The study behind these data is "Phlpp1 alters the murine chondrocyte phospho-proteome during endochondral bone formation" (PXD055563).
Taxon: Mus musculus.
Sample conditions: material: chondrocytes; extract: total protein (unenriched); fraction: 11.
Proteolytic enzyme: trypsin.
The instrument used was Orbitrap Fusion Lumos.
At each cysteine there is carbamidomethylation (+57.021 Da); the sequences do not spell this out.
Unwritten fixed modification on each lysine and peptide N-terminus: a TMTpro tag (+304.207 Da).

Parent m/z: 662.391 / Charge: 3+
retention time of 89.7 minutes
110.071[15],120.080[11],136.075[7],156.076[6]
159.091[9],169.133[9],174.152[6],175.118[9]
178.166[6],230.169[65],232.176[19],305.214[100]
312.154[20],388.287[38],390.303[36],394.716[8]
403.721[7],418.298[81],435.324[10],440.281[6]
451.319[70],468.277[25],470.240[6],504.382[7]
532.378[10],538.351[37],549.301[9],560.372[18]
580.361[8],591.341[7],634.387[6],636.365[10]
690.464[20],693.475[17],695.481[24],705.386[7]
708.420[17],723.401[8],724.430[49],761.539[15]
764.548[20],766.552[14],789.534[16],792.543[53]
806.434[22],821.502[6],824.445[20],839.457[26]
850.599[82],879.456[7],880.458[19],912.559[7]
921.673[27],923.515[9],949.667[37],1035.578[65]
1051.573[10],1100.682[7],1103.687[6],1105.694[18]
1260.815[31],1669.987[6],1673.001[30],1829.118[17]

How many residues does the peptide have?
It contains 13 residues.

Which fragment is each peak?
y1 = 451.32, y2 = 580.36, y4 = 708.42, y5 = 821.50, b1 = 468.28, b3 = 636.37, b4 = 723.40, b5 = 824.45, b6 = 923.52, b7 = 1051.57, b4-H2O = 705.39, b5-H2O = 806.43, a1 = 440.28, imm Y = 136.08, cleaved tag = 305.21

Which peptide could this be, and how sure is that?
YPASTVQILGAEK, secure

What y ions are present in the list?
y1, y2, y4 and y5.

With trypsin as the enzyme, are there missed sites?
Missed cleavages: none.